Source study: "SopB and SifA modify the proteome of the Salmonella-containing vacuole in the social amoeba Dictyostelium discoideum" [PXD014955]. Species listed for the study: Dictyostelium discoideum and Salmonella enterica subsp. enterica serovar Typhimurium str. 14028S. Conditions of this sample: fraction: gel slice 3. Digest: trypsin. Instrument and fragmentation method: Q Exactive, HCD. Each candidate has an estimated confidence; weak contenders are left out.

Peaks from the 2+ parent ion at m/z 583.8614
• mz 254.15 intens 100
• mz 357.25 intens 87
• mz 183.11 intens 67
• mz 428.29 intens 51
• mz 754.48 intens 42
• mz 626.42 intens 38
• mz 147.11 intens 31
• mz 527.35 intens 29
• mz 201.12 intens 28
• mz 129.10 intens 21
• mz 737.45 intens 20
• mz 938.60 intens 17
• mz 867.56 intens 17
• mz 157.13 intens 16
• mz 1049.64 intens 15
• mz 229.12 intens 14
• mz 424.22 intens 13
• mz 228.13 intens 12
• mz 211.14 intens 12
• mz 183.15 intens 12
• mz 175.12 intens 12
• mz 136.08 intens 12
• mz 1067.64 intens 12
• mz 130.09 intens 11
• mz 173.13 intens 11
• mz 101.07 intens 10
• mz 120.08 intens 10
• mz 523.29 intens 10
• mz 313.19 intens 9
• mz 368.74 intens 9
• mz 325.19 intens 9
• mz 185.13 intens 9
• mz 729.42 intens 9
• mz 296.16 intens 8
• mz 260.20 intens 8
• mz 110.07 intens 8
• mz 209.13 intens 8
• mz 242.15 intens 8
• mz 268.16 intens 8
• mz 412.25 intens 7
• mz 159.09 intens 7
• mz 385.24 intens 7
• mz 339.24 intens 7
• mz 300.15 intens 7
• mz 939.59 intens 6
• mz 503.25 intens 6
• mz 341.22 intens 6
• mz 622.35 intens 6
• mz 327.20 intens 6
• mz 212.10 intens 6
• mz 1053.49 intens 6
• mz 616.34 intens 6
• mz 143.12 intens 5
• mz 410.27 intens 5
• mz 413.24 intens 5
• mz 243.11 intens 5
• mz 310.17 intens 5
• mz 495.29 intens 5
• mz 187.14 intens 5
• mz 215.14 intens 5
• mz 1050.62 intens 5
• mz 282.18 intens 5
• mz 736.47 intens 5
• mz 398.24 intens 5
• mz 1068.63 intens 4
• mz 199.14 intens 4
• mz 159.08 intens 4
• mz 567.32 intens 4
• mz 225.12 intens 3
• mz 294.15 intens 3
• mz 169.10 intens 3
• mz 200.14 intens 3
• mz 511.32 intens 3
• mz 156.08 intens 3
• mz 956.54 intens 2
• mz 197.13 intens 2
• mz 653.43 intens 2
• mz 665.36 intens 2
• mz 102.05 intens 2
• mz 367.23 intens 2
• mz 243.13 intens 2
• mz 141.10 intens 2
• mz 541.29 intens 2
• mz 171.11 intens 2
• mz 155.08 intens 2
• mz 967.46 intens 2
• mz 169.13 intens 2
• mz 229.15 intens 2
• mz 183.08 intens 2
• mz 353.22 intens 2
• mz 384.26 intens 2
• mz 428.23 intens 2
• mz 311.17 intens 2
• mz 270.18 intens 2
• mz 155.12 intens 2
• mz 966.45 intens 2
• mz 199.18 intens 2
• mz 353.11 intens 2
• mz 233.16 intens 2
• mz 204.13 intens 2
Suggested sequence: VT(fo)ALQVVAPLK, likely; alternatively (fo)-VTALQVVAPLK, unlikely
Positional isomers that this scan does not fully resolve.
Taxon: Dictyostelium discoideum
Fragment assignments, taking the likeliest candidate: 101.07 Imm-Q, 129.10 y1-H2O, 130.09 y1-NH3, 141.10 AP-CO internal, 143.12 VA-CO internal, 147.11 y1, 157.13 AL-CO internal, 169.10 AP internal, 171.11 VA internal, 183.15 PL-CO internal, 185.13 AL internal, 199.14 VV internal, 200.14 QV-CO internal, 201.12 a2, 211.14 PL internal, 228.13 QV internal, 229.12 b2, 242.15 LQ internal, 260.20 y2, 268.16 VAP internal, 270.18 VVA internal, 282.18 APL internal, 300.15 b3, 313.19 ALQ internal, 327.20 QVV internal, 339.24 y3-H2O, 341.22 LQV internal, 357.25 y3, 367.23 VVAP internal, 385.24 a4, 398.24 QVVA internal, 410.27 y4-H2O, 412.25 ALQV internal, 413.24 b4, 428.29 y4, 523.29 b5-H2O, 527.35 y5, 541.29 b5, 622.35 b6-H2O, 626.42 y6, 737.45 y7-NH3, 754.48 y7, 867.56 y8, 938.60 y9, 1049.64 y10-H2O, 1050.62 y10-NH3, 1067.64 y10